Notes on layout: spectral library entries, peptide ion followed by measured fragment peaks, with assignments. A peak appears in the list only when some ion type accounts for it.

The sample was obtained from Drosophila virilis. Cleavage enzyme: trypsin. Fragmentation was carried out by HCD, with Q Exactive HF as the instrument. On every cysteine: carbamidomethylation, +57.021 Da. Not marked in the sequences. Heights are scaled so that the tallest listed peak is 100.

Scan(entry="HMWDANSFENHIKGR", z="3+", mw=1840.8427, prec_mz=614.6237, msms={175.118: (24.58, "y1"), 232.140: (63.17, "y2"), 269.106: (100.00, "b2"), 360.236: (28.60, "y3"), 473.318: (34.07, "y4"), 694.348: (23.26, "y12²⁺"), 853.466: (21.42, "y7"), 1201.588: (19.56, "y10")})
How sure: 99%

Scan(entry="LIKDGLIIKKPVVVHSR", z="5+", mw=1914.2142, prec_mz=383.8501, msms={169.134: (30.25, "b3-H2O²⁺"), 175.119: (8.64, "y1"), 197.128: (16.48, "internal PV"), 199.181: (37.62, "a2"), 200.109: (24.54, "y3²⁺"), 227.175: (6.72, "b2"), 242.186: (17.04, "internal IK"), 244.130: (7.48, "internal KD"), 249.643: (8.87, "y4²⁺"), 257.197: (16.91, "internal KK"), 262.151: (27.00, "y2"), 265.164: (4.53, "y7³⁺"), 286.138: (27.93, "internal DGL"), 296.198: (7.98, "internal PVV"), 397.239: (38.96, "y7²⁺"), 399.211: (64.36, "y3"), 414.234: (7.37, "internal IKDG"), 425.944: (5.76, "y11³⁺"), 426.281: (6.56, "y11³⁺ iso1"), 461.285: (24.12, "y8²⁺"), 498.279: (53.17, "y4"), 520.992: (7.09, "y14³⁺"), 525.330: (7.32, "y9²⁺"), 527.318: (20.30, "b5"), 581.873: (5.46, "y10²⁺"), 597.347: (61.62, "y5"), 640.401: (20.01, "b6"), 696.414: (18.29, "y6"), 793.471: (100.00, "y7"), 921.560: (9.49, "y8")})
How sure: 99%